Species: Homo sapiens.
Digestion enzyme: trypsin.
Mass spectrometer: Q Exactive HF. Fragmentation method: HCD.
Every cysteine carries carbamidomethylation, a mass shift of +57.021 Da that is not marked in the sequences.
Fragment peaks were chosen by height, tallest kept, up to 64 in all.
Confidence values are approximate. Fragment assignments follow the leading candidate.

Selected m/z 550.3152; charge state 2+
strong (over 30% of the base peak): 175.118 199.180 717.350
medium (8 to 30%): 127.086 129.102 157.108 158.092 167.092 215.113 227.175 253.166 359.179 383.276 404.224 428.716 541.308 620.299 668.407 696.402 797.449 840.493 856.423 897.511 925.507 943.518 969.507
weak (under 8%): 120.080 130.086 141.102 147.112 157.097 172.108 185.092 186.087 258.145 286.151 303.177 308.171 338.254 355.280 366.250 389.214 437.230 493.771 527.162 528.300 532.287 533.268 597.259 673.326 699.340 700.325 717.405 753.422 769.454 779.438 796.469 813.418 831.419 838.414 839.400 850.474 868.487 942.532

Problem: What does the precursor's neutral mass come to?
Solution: First m/z − 1.00728, then × 2: 1098.616 Da.

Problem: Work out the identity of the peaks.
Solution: y1 +R 175.118, y3 +AG 303.177, y4 +T 404.224, y5 +E 533.268, y6 +S 620.299, y7 +P 717.350, y7^2 359.179, y8^2 +R 437.230, y9^2 +I 493.771, b2 +II 227.175, b3 +R 383.276, b6 +PSE 696.402, b7 +T 797.449, b8 +A 868.487, b9 +G 925.507, y1-18 157.108, y1-17 158.092, y2-17 215.113, y3-17 286.151, y7-18 699.340, y7-17 700.325, y8-17 856.423, y8-17^2 428.716, y9-17 969.507, b3-17 366.250, b7-18 779.438, b8-18 850.474, a2 199.180, a3 355.280, a6 668.407, a7 769.454, a8 840.493, a9 897.511, parent-18^2 541.308, internal PS-28 157.097, internal PS 185.092

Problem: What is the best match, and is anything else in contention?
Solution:
1) IIRPSETAGR: high, 99%

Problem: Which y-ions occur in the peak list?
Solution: y1, y3, y4, y5, y6, y7, y8 and y9.